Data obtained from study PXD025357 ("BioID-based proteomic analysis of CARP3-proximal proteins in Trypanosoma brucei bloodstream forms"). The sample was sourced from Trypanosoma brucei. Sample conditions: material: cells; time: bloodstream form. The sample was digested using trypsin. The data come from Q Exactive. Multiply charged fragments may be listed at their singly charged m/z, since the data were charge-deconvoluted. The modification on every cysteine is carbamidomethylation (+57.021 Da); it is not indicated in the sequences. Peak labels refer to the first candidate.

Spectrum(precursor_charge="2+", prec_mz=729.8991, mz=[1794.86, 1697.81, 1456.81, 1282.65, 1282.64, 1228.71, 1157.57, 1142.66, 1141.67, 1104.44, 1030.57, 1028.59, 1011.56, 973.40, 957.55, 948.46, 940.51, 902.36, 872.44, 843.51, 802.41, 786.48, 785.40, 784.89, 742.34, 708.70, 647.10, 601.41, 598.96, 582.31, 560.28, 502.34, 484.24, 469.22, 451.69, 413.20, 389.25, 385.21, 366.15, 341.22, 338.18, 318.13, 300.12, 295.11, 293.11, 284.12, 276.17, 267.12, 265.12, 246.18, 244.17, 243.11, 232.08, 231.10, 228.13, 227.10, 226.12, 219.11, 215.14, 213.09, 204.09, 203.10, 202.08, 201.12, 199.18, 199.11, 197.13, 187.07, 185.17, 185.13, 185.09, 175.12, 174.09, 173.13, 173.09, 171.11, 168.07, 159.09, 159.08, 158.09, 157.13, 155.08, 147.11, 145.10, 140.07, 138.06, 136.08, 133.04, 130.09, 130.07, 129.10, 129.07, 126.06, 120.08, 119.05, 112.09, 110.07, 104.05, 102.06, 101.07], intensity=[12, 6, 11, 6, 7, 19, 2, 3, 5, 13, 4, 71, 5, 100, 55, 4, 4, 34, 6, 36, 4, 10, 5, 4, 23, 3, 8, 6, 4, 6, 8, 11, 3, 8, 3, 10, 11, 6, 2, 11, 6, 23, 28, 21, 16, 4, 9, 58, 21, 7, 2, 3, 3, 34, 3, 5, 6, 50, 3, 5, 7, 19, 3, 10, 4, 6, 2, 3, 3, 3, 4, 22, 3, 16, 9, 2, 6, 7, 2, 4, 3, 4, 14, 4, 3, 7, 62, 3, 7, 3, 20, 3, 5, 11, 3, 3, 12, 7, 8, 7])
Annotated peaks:
175.12 → y1
276.17 → y2
389.25 → y3
502.34 → y4
786.48 → y7
843.51 → y8
957.55 → y9
1028.59 → y10
1141.67 → y11
1228.71 → y12
231.10 → b2
318.13 → b3
158.09 → y1-NH3
1011.56 → y10-NH3
213.09 → b2-H2O
300.12 → b3-H2O
413.20 → b4-H2O
484.24 → b5-H2O
203.10 → a2
243.11 → int ANG
341.22 → int QVL
101.07 → imm(Q)
102.06 → imm(E)
112.09 → imm(R-NH3)
Suggested sequence: TESIANGGQVLLTR
How sure: 0.99
Calculated monoisotopic mass: 1457.7838 Da | Share of listed intensity explained: 35% | Backbone bonds with an ion: 10 of 13 | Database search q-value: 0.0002 | Measured neutral mass: 1457.784 Da